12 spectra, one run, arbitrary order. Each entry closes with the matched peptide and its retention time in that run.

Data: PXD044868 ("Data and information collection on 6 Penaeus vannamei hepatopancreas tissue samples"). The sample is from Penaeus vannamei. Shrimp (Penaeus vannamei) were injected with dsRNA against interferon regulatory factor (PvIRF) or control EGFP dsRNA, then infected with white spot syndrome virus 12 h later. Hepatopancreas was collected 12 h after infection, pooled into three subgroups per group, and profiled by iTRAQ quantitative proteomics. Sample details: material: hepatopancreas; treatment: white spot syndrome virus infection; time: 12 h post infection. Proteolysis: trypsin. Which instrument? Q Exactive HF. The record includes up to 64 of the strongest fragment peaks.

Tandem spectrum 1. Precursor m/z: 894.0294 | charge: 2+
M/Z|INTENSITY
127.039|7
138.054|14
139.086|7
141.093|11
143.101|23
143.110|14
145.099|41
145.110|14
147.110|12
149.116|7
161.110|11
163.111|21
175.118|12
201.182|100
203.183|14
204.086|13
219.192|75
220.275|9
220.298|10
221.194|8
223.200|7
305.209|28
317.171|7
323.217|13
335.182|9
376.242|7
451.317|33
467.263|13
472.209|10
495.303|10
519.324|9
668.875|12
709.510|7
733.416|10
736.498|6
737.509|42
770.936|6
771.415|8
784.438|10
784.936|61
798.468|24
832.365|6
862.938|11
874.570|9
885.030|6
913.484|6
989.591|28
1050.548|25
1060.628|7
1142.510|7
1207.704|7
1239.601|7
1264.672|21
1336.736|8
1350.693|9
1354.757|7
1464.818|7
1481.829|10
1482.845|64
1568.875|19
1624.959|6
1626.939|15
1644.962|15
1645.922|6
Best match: [+304.2054]-K[+304.2054]HDAFEK[+304.2054] (prob. 99%)
Interpreted peaks: y1 at 451.317; y4 at 798.468; y5 at 913.484; y6 at 1050.548; b1 at 737.509; b2 at 874.570; b3 at 989.591; b4 at 1060.628; b5 at 1207.704; b6 at 1336.736; b6^2 at 668.875; a1 at 709.510; parent-H2O^2 at 885.030; cleaved tag at 305.209
Eluted at 21.2 min

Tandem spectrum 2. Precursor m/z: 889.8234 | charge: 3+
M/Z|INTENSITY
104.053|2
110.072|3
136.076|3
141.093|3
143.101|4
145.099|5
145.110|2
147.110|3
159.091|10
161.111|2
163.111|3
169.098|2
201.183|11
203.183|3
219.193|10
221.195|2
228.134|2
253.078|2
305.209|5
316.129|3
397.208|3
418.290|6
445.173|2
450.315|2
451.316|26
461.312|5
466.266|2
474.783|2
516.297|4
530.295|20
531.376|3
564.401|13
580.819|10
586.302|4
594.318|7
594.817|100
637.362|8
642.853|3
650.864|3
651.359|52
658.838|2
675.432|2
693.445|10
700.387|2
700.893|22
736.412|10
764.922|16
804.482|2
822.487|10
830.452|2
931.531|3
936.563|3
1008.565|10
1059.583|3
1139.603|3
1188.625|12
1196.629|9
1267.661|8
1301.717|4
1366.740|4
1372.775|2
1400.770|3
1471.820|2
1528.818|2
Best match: [+304.2054]-RPQSSAQEIVAGMWEELK[+304.2054] (prob. 99%)
Interpreted peaks: y1 at 451.316; y2 at 564.401; y3 at 693.445; y4 at 822.487; y5 at 1008.565; y6 at 1139.603; y7 at 1196.629; y8 at 1267.661; y9 at 1366.740; b1 at 461.312; b6 at 931.531; b6^2 at 466.266; b7 at 1059.583; b7^2 at 530.295; b8 at 1188.625; b8^2 at 594.817; b9 at 1301.717; b9^2 at 651.359; b10 at 1400.770; b10^2 at 700.893; b11 at 1471.820; b11^2 at 736.412; b12^2 at 764.922; y3-H2O at 675.432; y4-H2O at 804.482; b8-NH3^2 at 586.302; a10 at 1372.775; internal VAG at 228.134; internal WE at 316.129; internal WEE at 445.173; immonium M at 104.053; immonium W at 159.091
Eluted at 53.9 min

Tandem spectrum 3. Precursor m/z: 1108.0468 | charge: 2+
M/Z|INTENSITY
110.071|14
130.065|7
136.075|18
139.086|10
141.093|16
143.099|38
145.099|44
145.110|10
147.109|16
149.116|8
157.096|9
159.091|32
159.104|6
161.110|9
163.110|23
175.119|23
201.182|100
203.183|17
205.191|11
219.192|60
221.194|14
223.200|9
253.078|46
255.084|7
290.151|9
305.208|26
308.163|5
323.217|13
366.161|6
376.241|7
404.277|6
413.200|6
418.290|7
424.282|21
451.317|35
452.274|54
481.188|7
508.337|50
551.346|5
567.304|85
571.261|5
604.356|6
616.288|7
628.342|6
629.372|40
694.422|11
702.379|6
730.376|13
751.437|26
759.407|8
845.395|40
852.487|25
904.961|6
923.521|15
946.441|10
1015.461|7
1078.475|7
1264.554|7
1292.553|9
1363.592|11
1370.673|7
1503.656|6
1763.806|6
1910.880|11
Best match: [+304.2054]-FDYDTC[+57.0215]WATGWGK[+304.2054] (prob. 99%)
Interpreted peaks: y1 at 451.317; y2 at 508.337; y3 at 694.422; y4 at 751.437; y5 at 852.487; y6 at 923.521; y9 at 1370.673; y12 at 1763.806; b1 at 452.274; b2 at 567.304; b3 at 730.376; b4 at 845.395; b5 at 946.441; b7 at 1292.553; b8 at 1363.592; b10-H2O at 1503.656; a1 at 424.282; a3 at 702.379; a7 at 1264.554; immonium Y at 136.075; immonium W at 159.091
Eluted at 50.1 min

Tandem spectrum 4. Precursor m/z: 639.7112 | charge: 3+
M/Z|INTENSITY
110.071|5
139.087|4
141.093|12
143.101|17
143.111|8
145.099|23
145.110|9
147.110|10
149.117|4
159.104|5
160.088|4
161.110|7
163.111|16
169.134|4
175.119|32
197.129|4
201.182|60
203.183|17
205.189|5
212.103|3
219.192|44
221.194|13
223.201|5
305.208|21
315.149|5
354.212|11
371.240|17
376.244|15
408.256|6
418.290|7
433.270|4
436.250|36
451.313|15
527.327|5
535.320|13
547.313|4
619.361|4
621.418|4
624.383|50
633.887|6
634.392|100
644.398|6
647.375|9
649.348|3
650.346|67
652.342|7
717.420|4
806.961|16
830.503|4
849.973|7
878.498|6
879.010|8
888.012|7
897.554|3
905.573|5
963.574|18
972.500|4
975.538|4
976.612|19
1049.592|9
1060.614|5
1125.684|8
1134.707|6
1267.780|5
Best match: [+304.2054]-MVDPNK[+304.2054]PGVPVR (prob. 99%)
Interpreted peaks: y1 at 175.119; y3 at 371.240; y5 at 527.327; y6 at 624.383; y9 at 1267.780; y9^2 at 634.392; b1 at 436.250; b2 at 535.320; b3 at 650.346; b6^2 at 647.375; y3-NH3 at 354.212; a1 at 408.256; internal VP-CO at 169.134; internal VP at 197.129; internal PN at 212.103; internal PNK[+304.2054] at 644.398
Eluted at 29.9 min

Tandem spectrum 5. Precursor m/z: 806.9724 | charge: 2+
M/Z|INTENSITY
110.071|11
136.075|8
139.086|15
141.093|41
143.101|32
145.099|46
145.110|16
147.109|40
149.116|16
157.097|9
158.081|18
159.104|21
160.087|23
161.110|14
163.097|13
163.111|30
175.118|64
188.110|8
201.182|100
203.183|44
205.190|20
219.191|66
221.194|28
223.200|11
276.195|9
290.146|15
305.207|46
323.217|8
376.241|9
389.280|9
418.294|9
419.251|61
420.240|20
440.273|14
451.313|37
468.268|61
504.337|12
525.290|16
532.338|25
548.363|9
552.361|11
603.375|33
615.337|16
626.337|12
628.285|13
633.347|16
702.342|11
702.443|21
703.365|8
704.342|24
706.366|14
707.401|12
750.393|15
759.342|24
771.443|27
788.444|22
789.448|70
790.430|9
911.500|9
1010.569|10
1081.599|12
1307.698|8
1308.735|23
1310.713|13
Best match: [+304.2054]-NIAVTEETK[+304.2054] (prob. 99%)
Interpreted peaks: y1 at 451.313; y2 at 552.361; y5 at 911.500; y6 at 1010.569; y7 at 1081.599; b1 at 419.251; b2 at 532.338; b3 at 603.375; b4 at 702.443; a2 at 504.337
Eluted at 27.1 min

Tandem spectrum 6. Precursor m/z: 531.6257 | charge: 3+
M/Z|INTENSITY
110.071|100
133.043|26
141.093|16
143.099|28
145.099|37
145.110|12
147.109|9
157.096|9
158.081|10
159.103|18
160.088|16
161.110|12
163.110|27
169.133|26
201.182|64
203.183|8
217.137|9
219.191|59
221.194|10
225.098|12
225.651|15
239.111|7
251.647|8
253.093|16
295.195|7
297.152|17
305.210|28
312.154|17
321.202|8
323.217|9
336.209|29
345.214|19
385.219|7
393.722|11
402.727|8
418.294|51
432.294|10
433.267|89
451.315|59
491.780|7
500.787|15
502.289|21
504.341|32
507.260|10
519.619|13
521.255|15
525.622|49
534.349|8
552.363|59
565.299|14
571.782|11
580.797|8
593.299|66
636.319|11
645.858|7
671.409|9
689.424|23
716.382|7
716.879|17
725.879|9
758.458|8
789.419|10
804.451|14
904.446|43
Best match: [+304.2054]-QC[+57.0215]PVDHTK[+304.2054] (prob. 99%)
Interpreted peaks: y1 at 451.315; y2 at 552.363; y3 at 689.424; y3^2 at 345.214; y4 at 804.451; y4^2 at 402.727; y6^2 at 500.787; y7^2 at 580.797; b1 at 433.267; b2 at 593.299; b4 at 789.419; b5 at 904.446; b6^2 at 521.255; b7^2 at 571.782; y2-H2O at 534.349; y3-H2O at 671.409; y3-H2O^2 at 336.209; y4-H2O^2 at 393.722; y6-H2O^2 at 491.780; a2 at 565.299; parent-H2O^3 at 525.622; internal DH-CO at 225.098; internal HT at 239.111; internal DH at 253.093; internal PVD at 312.154; immonium H at 110.071; immonium C(cam) at 133.043; cleaved tag at 305.210
Eluted at 15.8 min

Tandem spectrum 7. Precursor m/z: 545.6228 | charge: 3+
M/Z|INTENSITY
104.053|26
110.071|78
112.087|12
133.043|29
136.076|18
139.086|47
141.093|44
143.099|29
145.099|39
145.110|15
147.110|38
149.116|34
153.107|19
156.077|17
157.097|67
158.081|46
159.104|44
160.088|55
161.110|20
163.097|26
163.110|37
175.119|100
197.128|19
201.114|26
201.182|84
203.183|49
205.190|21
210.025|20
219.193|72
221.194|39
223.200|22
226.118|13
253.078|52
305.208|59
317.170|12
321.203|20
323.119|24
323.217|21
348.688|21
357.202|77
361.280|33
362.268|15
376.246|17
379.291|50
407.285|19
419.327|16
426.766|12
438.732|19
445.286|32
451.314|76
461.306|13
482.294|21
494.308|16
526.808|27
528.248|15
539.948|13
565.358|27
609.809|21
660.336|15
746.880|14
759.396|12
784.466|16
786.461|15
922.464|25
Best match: [+304.2054]-RHDYVDQLER (prob. 99%)
Interpreted peaks: y1 at 175.119; y5 at 660.336; y6 at 759.396; y7 at 922.464; b1 at 461.306; b3^2 at 357.202; b4^2 at 438.732; b7^2 at 609.809; b3-NH3^2 at 348.688; parent-NH3^3 at 539.948; immonium H at 110.071; immonium R-NH3 at 112.087; immonium Y at 136.076
Eluted at 24.1 min

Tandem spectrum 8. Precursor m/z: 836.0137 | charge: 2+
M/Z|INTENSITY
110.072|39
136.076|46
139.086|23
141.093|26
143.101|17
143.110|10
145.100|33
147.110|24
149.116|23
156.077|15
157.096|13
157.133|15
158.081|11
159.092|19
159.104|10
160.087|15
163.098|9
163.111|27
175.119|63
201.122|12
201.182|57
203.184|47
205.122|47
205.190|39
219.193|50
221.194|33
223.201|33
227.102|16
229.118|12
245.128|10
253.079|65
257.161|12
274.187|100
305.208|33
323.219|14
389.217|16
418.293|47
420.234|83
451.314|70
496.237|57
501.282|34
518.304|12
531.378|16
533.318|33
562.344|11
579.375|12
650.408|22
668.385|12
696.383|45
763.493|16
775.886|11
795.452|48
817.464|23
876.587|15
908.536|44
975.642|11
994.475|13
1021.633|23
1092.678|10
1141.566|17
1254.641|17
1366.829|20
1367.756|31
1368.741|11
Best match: [+304.2054]-DLYVLLAQK[+304.2054] (prob. 99%)
Interpreted peaks: y1 at 451.314; y2 at 579.375; y3 at 650.408; y4 at 763.493; y5 at 876.587; y6 at 975.642; b1 at 420.234; b2 at 533.318; b3 at 696.383; b4 at 795.452; b5 at 908.536; b6 at 1021.633; y2-NH3 at 562.344; a3 at 668.385; immonium Y at 136.076; cleaved tag at 305.208
Eluted at 51.0 min

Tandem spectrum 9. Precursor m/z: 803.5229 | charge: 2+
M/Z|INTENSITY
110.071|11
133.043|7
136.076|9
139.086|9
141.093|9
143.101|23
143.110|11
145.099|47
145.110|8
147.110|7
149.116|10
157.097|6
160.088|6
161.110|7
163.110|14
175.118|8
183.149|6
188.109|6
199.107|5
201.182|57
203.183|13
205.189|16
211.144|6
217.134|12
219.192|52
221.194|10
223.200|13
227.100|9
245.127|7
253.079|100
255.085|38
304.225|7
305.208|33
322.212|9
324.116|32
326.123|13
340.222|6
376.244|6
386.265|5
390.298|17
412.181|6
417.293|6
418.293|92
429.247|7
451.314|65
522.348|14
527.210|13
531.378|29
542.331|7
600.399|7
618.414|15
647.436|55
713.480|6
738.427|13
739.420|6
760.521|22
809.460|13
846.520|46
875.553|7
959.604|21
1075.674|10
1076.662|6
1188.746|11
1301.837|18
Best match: [+304.2054]-IISLDLPVK[+304.2054] (prob. 99%)
Interpreted peaks: y1 at 451.314; y3 at 647.436; y4 at 760.521; y5 at 875.553; y7 at 1075.674; y8 at 1188.746; b1 at 418.293; b2 at 531.378; b3 at 618.414; b5 at 846.520; b6 at 959.604; b3-H2O at 600.399; b4-H2O at 713.480; a1 at 390.298
Eluted at 51.7 min

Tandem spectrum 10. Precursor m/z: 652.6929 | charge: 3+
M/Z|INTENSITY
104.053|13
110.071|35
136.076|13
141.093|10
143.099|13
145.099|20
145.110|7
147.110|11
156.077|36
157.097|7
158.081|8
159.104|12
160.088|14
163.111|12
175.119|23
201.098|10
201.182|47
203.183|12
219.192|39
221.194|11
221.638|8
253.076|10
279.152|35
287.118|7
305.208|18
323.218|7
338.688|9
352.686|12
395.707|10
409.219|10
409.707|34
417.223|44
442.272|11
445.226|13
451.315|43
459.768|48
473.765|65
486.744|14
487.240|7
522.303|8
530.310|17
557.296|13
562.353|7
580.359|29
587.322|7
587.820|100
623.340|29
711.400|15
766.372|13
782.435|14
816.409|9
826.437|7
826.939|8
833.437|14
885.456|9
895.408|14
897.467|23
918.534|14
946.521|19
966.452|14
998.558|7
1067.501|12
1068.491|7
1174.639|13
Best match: [+304.2054]-REENLIDAMEK[+304.2054] (prob. 99%)
Interpreted peaks: y1 at 451.315; y2 at 580.359; y3 at 711.400; y4 at 782.435; y5 at 897.467; b4 at 833.437; b4^2 at 417.223; b5 at 946.521; b5^2 at 473.765; b6^2 at 530.310; b7 at 1174.639; b7^2 at 587.820; b8^2 at 623.340; b4-NH3 at 816.409; a2 at 562.353; a5 at 918.534; immonium M at 104.053
Likely co-fragmented peptide: [+304.2054]-HDFNATAEDELSFR (3+), giving y1 at 175.119; y3 at 409.219; y4 at 522.303; b2 at 557.296; y6 at 766.372; y7 at 895.408; y8 at 966.452; y9 at 1067.501
Eluted at 37.2 min

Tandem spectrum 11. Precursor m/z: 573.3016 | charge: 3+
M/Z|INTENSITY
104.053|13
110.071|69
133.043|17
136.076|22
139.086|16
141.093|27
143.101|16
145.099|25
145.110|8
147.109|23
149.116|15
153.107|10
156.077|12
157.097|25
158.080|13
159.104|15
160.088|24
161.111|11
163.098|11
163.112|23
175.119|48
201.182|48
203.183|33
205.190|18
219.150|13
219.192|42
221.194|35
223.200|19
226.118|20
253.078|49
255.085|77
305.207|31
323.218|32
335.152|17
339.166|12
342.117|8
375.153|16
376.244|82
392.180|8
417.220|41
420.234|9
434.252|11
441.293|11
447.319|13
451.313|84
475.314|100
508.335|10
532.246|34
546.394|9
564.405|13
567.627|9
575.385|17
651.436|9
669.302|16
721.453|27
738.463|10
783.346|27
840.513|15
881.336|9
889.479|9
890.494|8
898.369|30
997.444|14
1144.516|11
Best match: [+304.2054]-AVVFVDNHDNQR (prob. 99%)
Interpreted peaks: y1 at 175.119; y3 at 417.220; y4 at 532.246; y5 at 669.302; y5^2 at 335.152; y6 at 783.346; y6^2 at 392.180; y7 at 898.369; y8 at 997.444; y9 at 1144.516; b1 at 376.244; b2 at 475.314; b4 at 721.453; y7-NH3 at 881.336; a2 at 447.319; a3 at 546.394; parent-NH3^3 at 567.627; immonium H at 110.071
Eluted at 30.1 min

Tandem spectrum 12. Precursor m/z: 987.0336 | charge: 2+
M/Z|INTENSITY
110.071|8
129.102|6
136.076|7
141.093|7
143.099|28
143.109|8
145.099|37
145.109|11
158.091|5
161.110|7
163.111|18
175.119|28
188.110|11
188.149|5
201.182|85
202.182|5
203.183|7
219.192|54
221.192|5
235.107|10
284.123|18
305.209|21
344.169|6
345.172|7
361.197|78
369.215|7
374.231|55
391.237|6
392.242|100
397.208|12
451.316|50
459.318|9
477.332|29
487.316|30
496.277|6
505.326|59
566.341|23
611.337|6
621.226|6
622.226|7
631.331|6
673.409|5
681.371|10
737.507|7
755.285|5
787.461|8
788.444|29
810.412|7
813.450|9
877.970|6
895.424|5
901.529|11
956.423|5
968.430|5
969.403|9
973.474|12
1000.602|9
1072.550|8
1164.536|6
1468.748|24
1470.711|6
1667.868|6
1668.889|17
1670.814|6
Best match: [+304.2054]-SIPADIVYEDDK[+304.2054] (prob. 99%)
Interpreted peaks: y1 at 451.316; y2 at 566.341; y3 at 681.371; y4 at 810.412; y5 at 973.474; y6 at 1072.550; y10 at 1468.748; b1 at 392.242; b2 at 505.326; b4 at 673.409; b5 at 788.444; b6 at 901.529; b7 at 1000.602; b2-H2O at 487.316; a2 at 477.332; internal PAD at 284.123; internal IPAD at 397.208; internal PADIV at 496.277; immonium Y at 136.076; cleaved tag at 305.209
Eluted at 39.9 min